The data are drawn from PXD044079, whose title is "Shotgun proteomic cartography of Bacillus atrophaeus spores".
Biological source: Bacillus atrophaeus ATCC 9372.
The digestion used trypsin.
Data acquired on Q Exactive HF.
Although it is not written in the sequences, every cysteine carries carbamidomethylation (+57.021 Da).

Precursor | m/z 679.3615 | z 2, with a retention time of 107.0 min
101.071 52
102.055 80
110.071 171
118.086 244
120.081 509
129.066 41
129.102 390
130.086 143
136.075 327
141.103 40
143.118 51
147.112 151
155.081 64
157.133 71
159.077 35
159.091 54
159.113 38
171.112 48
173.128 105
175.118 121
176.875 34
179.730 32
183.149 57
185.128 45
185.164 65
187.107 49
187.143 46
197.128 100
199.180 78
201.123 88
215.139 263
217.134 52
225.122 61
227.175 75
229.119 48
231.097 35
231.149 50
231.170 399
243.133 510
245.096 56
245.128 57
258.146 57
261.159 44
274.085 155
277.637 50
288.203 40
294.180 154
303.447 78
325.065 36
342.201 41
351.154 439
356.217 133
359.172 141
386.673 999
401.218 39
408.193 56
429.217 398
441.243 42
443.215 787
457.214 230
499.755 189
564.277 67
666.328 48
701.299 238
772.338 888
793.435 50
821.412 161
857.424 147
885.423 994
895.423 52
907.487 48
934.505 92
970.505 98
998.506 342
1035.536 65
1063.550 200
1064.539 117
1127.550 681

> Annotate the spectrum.
int GA-CO 101.071
Imm-E 102.055
y1 118.086
int GA 129.066
int AI-CO 157.133
int AI 185.128
int II-CO 199.180
int IE-CO 215.139
int IE-H2O 225.122
int II 227.175
y2 231.170
int IE 243.133
int PM[Oxidation] 245.096
b6++ 277.637
y3-H2O 342.201
b7++ 351.154
int IIE 356.217
b8++ 386.673
a5 429.217
b9++ 443.215
b5 457.214
b10++ 499.755
b11++ 564.277
b7 701.299
b8 772.338
a9 857.424
b9 885.423
b10-CH4SO 934.505
a10 970.505
b10 998.506
b11-CH4SO 1063.550
b11 1127.550

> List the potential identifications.
RGDGAPM[Oxidation]AIIELV [99%]

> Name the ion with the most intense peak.
mz=386.673; ion=b8++; description=the first 8 residues (RGDGAPMA), charge 2+

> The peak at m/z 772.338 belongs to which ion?
m/z: 772.338 | Ion: b8 | Description: the first 8 residues (RGDGAPMA), charge 1+

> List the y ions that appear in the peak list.
y1 and y2.

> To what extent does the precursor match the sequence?
Calc. m/z 679.3608, error +1.0 ppm.